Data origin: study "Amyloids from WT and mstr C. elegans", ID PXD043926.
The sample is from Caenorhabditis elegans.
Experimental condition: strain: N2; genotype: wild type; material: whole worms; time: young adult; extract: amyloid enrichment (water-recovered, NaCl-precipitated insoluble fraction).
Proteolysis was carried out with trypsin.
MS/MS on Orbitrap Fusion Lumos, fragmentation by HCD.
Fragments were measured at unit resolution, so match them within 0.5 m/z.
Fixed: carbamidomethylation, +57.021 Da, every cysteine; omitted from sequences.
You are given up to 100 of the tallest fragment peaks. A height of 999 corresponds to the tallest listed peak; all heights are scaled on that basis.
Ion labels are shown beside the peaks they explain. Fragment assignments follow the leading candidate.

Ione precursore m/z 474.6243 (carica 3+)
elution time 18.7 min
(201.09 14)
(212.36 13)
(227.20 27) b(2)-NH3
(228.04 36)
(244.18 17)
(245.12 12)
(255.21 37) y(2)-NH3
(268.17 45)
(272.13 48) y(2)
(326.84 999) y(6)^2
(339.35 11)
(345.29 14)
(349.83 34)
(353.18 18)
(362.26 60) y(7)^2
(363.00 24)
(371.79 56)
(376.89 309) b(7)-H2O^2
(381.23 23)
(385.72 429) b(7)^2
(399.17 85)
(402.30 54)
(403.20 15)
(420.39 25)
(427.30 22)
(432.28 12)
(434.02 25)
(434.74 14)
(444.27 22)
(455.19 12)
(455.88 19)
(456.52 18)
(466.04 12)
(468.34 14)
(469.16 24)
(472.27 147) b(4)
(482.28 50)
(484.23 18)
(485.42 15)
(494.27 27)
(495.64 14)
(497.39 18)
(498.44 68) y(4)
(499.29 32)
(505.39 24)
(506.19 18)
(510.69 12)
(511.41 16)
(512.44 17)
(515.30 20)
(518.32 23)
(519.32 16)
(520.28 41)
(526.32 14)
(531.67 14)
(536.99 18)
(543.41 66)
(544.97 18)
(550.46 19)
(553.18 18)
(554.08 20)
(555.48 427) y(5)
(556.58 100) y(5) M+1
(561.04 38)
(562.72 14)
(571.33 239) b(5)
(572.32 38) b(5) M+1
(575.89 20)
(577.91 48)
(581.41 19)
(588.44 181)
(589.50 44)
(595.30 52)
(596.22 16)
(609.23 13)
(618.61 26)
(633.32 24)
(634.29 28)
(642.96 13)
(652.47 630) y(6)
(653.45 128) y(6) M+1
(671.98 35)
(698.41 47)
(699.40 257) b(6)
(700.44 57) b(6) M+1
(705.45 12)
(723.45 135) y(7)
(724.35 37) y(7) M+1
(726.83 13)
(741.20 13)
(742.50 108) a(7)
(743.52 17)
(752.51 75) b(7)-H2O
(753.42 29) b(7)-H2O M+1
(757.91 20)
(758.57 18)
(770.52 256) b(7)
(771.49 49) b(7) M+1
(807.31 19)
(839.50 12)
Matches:
1. SRVEVKAPGIIPR, 99%
Molecular formula: C63H112N20O17
Theoretical neutral mass: 1420.8514 Da
Error: -0.3 ppm
Matched intensity: 70%
Protein match: ATP synthase subunit alpha, mitochondrial (atp-1, Q9XXK1)